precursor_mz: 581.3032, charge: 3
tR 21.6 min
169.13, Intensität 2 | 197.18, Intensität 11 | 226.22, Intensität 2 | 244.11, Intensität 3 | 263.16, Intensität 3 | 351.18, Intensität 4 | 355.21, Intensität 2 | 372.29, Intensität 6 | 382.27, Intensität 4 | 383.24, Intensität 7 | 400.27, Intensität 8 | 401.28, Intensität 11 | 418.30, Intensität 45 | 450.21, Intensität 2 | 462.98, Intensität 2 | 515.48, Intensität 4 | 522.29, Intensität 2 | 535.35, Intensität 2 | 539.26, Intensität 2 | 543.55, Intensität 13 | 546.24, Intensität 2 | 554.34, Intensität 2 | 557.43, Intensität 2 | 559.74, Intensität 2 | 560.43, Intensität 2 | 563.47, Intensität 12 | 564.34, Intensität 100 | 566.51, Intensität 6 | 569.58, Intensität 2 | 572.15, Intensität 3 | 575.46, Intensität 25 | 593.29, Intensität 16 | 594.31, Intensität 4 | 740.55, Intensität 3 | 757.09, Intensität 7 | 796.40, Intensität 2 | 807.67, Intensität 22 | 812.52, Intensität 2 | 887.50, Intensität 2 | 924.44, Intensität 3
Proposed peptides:
- KTTFDPKKTRM[Oxidation]EPF (confidence 0.99)
Mods: oxidation on M11
Chemical formula: C78H124N20O23S
Calculated mass: 1740.8869 Da
Cleavages seen: 7 of 13
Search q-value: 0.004
Observed mass: 1740.888 Da
Order taken from the database: T3-D5, P6-K7, T9-R10, M11-E12, P13-F14
Ion assignments:
m/z 263.16: y2
m/z 462.98: y7^2
m/z 515.48: b9-18^2
m/z 539.26: y4
m/z 593.29: b5
m/z 594.31: b5 isotope
m/z 740.55: b12^2
m/z 757.09: y12^2
m/z 796.40: y6
m/z 807.67: y13^2
m/z 924.44: y7

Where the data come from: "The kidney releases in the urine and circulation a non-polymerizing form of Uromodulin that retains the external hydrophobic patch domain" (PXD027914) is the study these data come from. The biological source of the sample is Homo sapiens. The sample: method: Orbitrap Fusion Lumos, chymotrypsin digest, CID. Digestion protease: chymotrypsin. The method of fragmentation was CID. The fragment scans are low resolution (about ±0.5 m/z).